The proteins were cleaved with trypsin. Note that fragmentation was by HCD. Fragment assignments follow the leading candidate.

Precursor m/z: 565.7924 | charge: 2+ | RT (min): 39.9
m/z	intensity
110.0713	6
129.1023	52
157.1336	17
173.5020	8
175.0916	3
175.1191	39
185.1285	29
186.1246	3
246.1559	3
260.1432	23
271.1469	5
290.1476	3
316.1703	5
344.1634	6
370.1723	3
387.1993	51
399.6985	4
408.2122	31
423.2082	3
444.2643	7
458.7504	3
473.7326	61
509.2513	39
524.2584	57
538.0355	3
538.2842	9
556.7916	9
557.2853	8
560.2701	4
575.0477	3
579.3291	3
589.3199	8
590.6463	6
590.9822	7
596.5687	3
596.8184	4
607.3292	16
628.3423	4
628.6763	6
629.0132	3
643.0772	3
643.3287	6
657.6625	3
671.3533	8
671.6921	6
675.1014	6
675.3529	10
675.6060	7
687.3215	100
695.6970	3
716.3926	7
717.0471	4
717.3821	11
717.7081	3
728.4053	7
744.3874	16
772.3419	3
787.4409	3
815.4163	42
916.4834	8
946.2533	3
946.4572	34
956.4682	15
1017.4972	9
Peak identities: 175.1191 [y1 +R], 290.1476 [y2 +D], 387.1993 [y3 +P], 524.2584 [y4 +H], 687.3215 [y5 +Y], 344.1634 [y5++], 815.4163 [y6 +K], 408.2122 [y6++], 946.4572 [y7 +M], 473.7326 [y7++], 1017.4972 [y8 +A], 509.2513 [y8++], 185.1285 [b2 +LA], 316.1703 [b3 +M], 444.2643 [b4 +K], 607.3292 [b5 +Y], 744.3874 [b6 +H], 956.4682 [b8 +PD], 370.1723 [y3-NH3], 399.6985 [y6-NH3++], 589.3199 [b5-H2O], 157.1336 [a2], 579.3291 [a5], 716.3926 [a6], 556.7916 [parent-H2O++], 557.2853 [parent-NH3++], 260.1432 [int(MK)], 423.2082 [int(MKY)], 560.2701 [int(MKYH)], 110.0713 [immonium H]
Likeliest peptide: LAMKYHPDR (confident)
Modified residues: none
Formula: C50H79N15O13S
Calculated mass: 1129.5702 Da
Error: -0.0 ppm
Explained intensity: 75%
Bond coverage: 8 of 8
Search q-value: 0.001
Neutral mass: 1129.570 Da
Order taken from the database: none